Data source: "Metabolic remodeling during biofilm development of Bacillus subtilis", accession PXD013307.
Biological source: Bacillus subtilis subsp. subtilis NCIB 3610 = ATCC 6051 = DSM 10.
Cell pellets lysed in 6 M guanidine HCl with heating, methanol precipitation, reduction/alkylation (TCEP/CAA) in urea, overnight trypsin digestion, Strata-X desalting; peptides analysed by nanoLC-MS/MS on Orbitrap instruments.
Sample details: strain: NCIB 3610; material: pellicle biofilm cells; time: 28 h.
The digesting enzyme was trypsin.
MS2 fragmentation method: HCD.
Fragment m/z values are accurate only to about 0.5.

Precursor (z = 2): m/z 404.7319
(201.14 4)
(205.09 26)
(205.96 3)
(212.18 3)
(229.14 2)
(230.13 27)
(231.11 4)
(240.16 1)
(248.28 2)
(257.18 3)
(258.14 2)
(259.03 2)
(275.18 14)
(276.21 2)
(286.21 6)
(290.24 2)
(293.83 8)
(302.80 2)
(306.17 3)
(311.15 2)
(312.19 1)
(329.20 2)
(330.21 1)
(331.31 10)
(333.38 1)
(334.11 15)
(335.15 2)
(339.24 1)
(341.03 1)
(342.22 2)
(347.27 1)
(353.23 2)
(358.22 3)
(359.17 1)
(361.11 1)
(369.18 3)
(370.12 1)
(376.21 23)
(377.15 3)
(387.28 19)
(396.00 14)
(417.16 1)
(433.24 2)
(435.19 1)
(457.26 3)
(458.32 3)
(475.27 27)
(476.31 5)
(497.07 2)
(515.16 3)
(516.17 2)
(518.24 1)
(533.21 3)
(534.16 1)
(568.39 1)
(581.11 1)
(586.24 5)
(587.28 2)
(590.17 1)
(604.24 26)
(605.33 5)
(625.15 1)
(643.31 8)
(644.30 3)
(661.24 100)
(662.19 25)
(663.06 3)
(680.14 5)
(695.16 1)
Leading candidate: FGEVTKK, 0.99
Molecular formula: C37H61N9O11
Intensity explained: 70%
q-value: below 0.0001
Source protein: Protein translocase subunit SecDF (secDF, O32047)
Protein positions: 157-163
Protein's organism: Bacillus subtilis
Marked peaks: 205.09 [b2] | 257.18 [y2-H2O] | 275.18 [y2] | 293.83 [y5-H2O^2] | 306.17 [a3] | 331.31 [y6^2] | 334.11 [b3] | 358.22 [y3-H2O] | 376.21 [y3] | 377.15 [y3 13C] | 396.00 [parent-H2O^2] | 433.24 [b4] | 457.26 [y4-H2O] | 475.27 [y4] | 476.31 [y4 13C] | 586.24 [y5-H2O] | 604.24 [y5] | 605.33 [y5 13C] | 643.31 [y6-H2O] | 661.24 [y6] | 662.19 [y6 13C]